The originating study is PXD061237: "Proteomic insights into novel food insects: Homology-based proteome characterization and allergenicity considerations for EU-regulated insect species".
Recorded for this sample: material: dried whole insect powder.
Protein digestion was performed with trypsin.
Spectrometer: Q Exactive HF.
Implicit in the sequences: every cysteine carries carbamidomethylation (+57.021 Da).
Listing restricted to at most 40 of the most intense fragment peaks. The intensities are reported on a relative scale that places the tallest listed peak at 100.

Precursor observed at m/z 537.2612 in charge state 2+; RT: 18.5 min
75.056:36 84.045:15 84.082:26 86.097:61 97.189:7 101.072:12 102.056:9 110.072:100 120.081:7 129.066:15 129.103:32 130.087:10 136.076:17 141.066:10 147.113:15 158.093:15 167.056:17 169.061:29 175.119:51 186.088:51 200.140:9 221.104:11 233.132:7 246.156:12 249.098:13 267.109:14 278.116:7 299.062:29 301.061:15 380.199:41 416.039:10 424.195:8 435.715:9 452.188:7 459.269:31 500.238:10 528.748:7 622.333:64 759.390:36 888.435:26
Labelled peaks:
ion	m/z
y1 +R	175.119
y2 +A	246.156
y4 +NV	459.269
y5 +Y	622.333
y6 +H	759.390
y6(2+)	380.199
y7 +E	888.435
b2 +GQ	186.088
b4 +EH	452.188
y7-H2O(2+)	435.715
y8-NH3(2+)	500.238
b2-NH3	169.061
a2	158.093
a4	424.195
parent-NH3(2+)	528.748
internal EH-H2O	249.098
internal EH	267.109
internal YN	278.116
immonium E-H2O	84.045
immonium Q	101.072
immonium E	102.056
immonium H	110.072
immonium Y	136.076
ID: GQEHYNVAR (very high)
Modified residues: none
Molecular formula: C45H68N16O15
Theoretical neutral mass: 1072.5050 Da
Precursor mass error: +2.6 ppm
Bond coverage: 6 of 8
Measured neutral mass: 1072.508 Da
Order taken from the database: G1-Q2, N6-V7